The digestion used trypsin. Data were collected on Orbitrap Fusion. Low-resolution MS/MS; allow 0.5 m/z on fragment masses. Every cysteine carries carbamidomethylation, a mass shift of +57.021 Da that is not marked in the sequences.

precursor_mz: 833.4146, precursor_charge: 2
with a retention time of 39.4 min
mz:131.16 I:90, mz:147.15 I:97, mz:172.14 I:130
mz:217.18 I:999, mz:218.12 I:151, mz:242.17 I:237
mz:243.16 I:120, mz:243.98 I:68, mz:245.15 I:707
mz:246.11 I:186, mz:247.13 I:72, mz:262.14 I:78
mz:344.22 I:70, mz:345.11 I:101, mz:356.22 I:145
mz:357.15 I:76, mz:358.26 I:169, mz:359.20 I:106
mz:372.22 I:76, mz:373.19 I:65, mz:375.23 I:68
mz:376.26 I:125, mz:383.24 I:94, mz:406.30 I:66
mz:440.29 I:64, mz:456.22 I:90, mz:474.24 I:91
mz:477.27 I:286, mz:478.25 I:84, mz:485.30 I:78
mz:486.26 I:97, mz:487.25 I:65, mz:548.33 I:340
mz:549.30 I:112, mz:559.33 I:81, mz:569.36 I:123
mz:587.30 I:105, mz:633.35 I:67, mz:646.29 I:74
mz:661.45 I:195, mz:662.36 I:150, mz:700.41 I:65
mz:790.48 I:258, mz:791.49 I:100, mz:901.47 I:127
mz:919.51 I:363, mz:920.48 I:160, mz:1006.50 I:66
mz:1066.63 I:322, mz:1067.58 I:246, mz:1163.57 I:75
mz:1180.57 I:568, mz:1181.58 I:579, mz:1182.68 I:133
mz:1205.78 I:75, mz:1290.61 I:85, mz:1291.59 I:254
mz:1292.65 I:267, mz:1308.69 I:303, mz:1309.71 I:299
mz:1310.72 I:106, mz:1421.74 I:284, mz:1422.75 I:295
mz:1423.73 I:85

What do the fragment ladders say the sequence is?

With m/z 833.4146 and charge 2+, the precursor has a neutral mass of 1664.815 Da.

y series, read from the C-terminus, beginning at water plus a proton (19.018):
y1 147.15: +128.13 = K/Q
y2 262.14: +114.99 = D
y3 376.26: +114.12 = N
y4 477.27: +101.01 = T
y5 548.33: +71.06 = A
y6 661.45: +113.12 = L/I
y7 790.48: +129.03 = E
y8 919.51: +129.03 = E
y9 1066.63: +147.12 = F
y10 1180.57: +113.94 = N
y11 1308.69: +128.12 = K/Q
y12 1421.74: +113.05 = L/I
From the last y ion up to MH+: 244.08 = a mass that would fit D + E, or F + P, or L/I + M, or M(+15.99) + P

Starting from a proton (1.007), the b series reads from the N-terminus:
b2 245.15: +244.14 = a mass that would fit D + E, or F + P, or L/I + M, or M(+15.99) + P
b3 358.26: +113.11 = L/I
b4 486.26: +128.00 = K/Q

So far the sequence reads [244.14]L(K/Q)NFEELATND(K/Q), with masses in place of the unread parts. L stands for leucine or isoleucine, which have the same mass.

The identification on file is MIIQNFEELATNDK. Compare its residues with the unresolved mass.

244.14 = MI (calculated 244.125)
Its calculated mass is 1664.808 Da, and the precursor gives 1664.815.

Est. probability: 99%
Peak annotations:
y1 147.15
a2 217.18
b2 245.15
y2 262.14
b3 358.26
y3 376.26
y4 477.27
y4 isotope 478.25
b4 486.26
y5 548.33
y5 isotope 549.30
y6 661.45
y7 790.48
y7 isotope 791.49
y8-H2O 901.47
y8 919.51
y8 isotope 920.48
y9 1066.63
y9 isotope 1067.58
y10-NH3 1163.57
y10 1180.57
b11 or y11-H2O 1290.61
y11-NH3 1291.59
y11 1308.69
y11 isotope 1309.71
y12 1421.74
y12 isotope 1422.75